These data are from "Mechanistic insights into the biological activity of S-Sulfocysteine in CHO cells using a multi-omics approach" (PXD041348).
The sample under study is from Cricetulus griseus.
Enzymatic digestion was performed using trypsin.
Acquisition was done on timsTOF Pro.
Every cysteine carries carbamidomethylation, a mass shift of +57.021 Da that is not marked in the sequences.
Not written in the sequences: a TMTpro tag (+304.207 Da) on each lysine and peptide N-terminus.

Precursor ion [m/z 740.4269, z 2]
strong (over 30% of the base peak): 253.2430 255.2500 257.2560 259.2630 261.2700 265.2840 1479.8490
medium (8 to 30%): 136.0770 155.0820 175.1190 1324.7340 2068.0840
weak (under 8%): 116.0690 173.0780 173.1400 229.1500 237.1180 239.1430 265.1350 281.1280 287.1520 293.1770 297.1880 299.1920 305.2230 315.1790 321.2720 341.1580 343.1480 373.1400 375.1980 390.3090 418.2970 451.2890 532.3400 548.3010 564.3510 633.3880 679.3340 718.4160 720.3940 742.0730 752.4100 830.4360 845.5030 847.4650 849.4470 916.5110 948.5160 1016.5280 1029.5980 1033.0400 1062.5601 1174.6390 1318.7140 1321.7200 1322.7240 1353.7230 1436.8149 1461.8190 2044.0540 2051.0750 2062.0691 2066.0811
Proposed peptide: LNTPGELYIR (90%)
Modified residues: only the fixed ones
Formula: C61[13C]7H111N15[15N]2O19
Explained intensity: 28%
Observed mass: 1478.839 Da
Order not fixed by the main ion series: P4-E6, Y8-I9
Peak labels:
imm Y	136.0770
y1	175.1190
a1	390.3090
b1	418.2970
b2	532.3400
y4	564.3510
b3	633.3880
y7-NH3	830.4360
y7	847.4650
b6	916.5110
y8	948.5160
b7	1029.5980
y9	1062.5601
b8-H2O	1174.6390
prec	1479.8490